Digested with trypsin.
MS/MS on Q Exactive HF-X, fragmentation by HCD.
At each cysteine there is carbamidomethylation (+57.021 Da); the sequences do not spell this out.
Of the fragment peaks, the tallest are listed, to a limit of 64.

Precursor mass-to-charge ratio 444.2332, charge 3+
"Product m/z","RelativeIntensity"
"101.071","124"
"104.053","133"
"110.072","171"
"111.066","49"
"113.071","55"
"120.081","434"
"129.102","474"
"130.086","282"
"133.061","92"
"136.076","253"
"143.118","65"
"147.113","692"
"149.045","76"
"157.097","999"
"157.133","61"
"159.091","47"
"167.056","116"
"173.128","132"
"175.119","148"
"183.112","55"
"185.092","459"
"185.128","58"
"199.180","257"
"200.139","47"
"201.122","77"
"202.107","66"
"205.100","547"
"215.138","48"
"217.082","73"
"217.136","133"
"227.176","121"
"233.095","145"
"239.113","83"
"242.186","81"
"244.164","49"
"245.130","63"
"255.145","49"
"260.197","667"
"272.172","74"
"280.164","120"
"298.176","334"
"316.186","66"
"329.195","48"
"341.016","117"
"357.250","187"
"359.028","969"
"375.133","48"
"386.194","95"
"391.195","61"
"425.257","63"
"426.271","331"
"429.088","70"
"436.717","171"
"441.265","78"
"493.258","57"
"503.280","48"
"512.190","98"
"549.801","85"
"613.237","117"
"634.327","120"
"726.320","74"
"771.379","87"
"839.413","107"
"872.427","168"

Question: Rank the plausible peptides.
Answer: TMLITHMQDLK
Chance of being right: 0.99

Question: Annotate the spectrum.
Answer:
| m/z | ion |
|---|---|
| 147.113 | y1 |
| 260.197 | y2 |
| 503.280 | y4 |
| 634.327 | y5 |
| 771.379 | y6 |
| 386.194 | y6++ |
| 872.427 | y7 |
| 436.717 | y7++ |
| 493.258 | y8++ |
| 549.801 | y9++ |
| 233.095 | b2 |
| 129.102 | y1-H2O |
| 130.086 | y1-NH3 |
| 242.186 | y2-H2O |
| 205.100 | a2 |
| 375.133 | internal-MQD |
| 512.190 | internal-HMQD |
| 101.071 | Imm-Q |
| 104.053 | Imm-M |
| 110.072 | Imm-H |

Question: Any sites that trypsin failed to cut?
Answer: No missed cleavages.